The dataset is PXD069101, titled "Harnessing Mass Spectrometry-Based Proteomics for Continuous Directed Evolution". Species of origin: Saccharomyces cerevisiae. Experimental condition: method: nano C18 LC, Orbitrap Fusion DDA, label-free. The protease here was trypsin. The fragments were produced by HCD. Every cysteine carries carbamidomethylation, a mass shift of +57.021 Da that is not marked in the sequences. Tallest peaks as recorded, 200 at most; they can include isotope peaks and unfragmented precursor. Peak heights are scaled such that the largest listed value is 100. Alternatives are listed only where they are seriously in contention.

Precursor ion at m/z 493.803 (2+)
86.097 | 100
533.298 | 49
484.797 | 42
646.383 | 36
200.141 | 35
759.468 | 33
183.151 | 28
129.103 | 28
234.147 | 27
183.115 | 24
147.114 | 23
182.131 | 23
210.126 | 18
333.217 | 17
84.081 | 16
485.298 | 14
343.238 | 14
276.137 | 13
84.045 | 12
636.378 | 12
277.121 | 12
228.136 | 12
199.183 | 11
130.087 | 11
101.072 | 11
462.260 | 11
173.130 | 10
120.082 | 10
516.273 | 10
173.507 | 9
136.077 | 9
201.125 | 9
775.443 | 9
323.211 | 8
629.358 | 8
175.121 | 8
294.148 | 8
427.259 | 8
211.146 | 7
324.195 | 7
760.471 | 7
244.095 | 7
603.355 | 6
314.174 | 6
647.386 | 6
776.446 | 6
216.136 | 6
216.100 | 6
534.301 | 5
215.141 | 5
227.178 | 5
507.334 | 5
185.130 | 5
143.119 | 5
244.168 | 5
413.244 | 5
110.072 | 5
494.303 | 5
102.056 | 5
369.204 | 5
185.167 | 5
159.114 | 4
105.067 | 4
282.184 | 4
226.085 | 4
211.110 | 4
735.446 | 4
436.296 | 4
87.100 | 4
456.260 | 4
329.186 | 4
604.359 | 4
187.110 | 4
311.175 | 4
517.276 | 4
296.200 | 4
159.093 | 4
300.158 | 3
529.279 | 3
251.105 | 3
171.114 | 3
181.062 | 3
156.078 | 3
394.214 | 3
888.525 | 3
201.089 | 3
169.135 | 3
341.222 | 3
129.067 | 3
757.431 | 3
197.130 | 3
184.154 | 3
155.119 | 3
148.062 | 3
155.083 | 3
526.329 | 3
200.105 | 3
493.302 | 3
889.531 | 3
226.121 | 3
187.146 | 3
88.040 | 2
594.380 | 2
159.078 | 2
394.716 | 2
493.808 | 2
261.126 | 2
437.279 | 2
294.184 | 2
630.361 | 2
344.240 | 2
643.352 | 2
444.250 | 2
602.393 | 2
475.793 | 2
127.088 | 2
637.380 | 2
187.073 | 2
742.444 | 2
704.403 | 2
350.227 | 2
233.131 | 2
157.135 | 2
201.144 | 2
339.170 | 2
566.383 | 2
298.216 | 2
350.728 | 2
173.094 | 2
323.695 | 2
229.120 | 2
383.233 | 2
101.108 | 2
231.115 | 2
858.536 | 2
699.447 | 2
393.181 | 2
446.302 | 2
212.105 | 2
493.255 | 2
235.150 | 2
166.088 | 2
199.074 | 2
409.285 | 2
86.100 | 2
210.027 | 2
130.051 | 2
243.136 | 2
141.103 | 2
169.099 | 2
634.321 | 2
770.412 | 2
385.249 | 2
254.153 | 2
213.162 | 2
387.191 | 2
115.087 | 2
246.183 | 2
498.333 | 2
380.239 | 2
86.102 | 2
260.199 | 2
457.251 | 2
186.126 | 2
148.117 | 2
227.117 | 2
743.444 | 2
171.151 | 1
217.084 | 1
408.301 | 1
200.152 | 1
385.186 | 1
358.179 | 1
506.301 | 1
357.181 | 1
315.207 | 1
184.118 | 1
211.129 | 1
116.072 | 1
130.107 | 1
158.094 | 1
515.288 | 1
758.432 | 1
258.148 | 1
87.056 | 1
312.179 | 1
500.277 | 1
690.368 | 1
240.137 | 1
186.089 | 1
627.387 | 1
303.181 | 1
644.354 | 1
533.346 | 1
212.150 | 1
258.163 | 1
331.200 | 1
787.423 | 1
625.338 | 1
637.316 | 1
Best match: QVIIAEVSK
Conf.: near certain
Alternatives: -
Chemical formula: C44H79N11O14
Intensity explained: 60%
Protein: Eukaryotic translation initiation factor 3 subunit A (RPG1, P38249)
Position in protein: 699-707
Protein's organism: Saccharomyces cerevisiae
Stretches of unproven order: none
Peak labels: 84.045 is imm(E-H2O), 84.081 is imm(K-NH3), 86.097 is imm(L/I), 101.072 is a1, 101.108 is imm(K), 102.056 is imm(E), 129.103 is y1-H2O, 130.087 is y1-NH3, 130.107 is y1-H2O isotope, 147.114 is y1, 148.117 is y1 isotope, 157.135 is int(IA-CO), 159.114 is int(VS-CO), 169.099 is int(VS-H2O), 173.094 is int(AE-CO), 185.130 is int(IA), 185.167 is int(VI-CO), 187.110 is int(VS), 199.183 is int(II-CO), 200.141 is a2, 201.089 is int(AE), 201.125 is int(EV-CO), 210.126 is b2-H2O, 211.110 is b2-NH3, 211.129 is b2-H2O isotope, 213.162 is int(VI), 216.136 is y2-H2O, 227.178 is int(II), 228.136 is b2, 229.120 is int(EV), 234.147 is y2, 235.150 is y2 isotope, 258.148 is y5-H2O^2+, 298.216 is int(IIA), 300.158 is int(AEV), 314.174 is int(IAE), 315.207 is y3-H2O, 323.211 is b3-H2O, 323.695 is y6^2+, 324.195 is b3-NH3, 333.217 is y3, 341.222 is b3, 380.239 is y7^2+, 387.191 is int(AEVS), 413.244 is int(IAEV), 427.259 is int(IIAE), 436.296 is b4-H2O, 437.279 is b4-NH3, 444.250 is y4-H2O, 462.260 is y4, 484.797 is prec-H2O^2+, 485.298 is prec-H2O^2+ isotope, 507.334 is b5-H2O, 515.288 is y5-H2O, 516.273 is y5-NH3, 517.276 is y5-NH3 isotope, 533.298 is y5, 534.301 is y5 isotope, 629.358 is y6-NH3, 630.361 is y6-NH3 isotope, 636.378 is b6-H2O, 637.380 is b6-H2O isotope, 646.383 is y6, 647.386 is y6 isotope, 735.446 is b7-H2O, 742.444 is y7-NH3, 743.444 is y7-NH3 isotope, 759.468 is y7, 760.471 is y7 isotope, 858.536 is y8